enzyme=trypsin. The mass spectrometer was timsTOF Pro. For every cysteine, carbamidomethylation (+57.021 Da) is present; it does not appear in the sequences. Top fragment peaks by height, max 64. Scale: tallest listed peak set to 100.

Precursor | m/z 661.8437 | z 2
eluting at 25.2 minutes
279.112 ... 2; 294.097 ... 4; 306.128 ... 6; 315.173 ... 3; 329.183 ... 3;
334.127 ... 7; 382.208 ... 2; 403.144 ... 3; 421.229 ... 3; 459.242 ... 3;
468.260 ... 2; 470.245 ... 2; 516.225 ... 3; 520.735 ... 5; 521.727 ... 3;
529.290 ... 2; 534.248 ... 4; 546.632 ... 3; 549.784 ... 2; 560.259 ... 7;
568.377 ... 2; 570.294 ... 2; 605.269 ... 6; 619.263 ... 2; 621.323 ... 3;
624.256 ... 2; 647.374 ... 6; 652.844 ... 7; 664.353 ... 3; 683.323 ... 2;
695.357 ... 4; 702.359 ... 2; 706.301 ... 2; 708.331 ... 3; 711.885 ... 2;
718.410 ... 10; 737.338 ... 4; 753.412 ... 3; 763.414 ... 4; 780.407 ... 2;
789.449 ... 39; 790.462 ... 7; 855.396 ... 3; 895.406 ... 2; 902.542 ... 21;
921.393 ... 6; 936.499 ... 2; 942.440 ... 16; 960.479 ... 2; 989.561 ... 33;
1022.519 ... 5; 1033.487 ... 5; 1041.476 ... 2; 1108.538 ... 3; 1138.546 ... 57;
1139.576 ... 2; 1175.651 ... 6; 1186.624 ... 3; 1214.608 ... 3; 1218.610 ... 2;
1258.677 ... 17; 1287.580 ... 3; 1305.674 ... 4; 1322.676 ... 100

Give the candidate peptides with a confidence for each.
* M(+15.99)WSIAAQTTGIK (99%)

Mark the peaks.
* 306.128 = a2
* 334.127 = b2
* 403.144 = b3-H2O
* 470.245 = b4-CH4SO
* 516.225 = b4-H2O
* 534.248 = b4
* 605.269 = b5
* 647.374 = y6
* 652.844 = precursor-H2O^2+
* 718.410 = y7
* 789.449 = y8
* 902.542 = y9
* 989.561 = y10
* 1175.651 = y11
* 1322.676 = precursor

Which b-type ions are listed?
b2, b4 and b5.

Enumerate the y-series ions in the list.
y6, y7, y8, y9, y10 and y11.

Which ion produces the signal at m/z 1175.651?
m/z 1175.651 represents y11, namely the last 11 residues (WSIAAQTTGIK), charge 1+.